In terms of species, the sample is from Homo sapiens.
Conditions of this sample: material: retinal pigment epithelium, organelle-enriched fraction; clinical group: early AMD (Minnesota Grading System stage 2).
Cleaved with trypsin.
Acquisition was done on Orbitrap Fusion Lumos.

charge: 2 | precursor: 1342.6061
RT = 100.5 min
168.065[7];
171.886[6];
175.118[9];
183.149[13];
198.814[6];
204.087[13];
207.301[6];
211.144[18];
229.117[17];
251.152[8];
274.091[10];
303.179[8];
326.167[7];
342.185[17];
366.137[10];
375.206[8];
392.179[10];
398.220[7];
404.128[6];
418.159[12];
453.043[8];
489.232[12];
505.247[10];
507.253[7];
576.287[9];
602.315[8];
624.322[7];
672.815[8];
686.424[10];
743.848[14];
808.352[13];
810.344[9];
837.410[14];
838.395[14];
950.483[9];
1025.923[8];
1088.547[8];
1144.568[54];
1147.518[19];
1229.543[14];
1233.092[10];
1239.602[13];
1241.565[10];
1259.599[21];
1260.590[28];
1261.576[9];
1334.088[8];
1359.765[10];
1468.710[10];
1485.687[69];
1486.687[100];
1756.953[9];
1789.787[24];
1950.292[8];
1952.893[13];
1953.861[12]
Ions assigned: 175.12: y1 +R, 303.18: y2 +Q, 576.29: y4 +C[Carbamidomethyl]I, 837.41: y6 +FN, 950.48: y7 +I, 1144.57: y9 +GH, 1259.60: y10 +N[Deamidated], 1485.69: y12 +PE, 229.12: b2 +VE, 392.18: b3 +Y, 489.23: b4 +P, 602.32: b5 +I, 1334.09: precursor-NH3++, 342.19: int PIM, 398.22: int HIF, 505.25: int YPIM, 1486.69: y12 13C
Assignment: VEYPIMYSTDPEN[Deamidated]GHIFNC[Carbamidomethyl]IQR [0.40]; none of these [0.60]
Precursor neutral mass: 2683.198 Da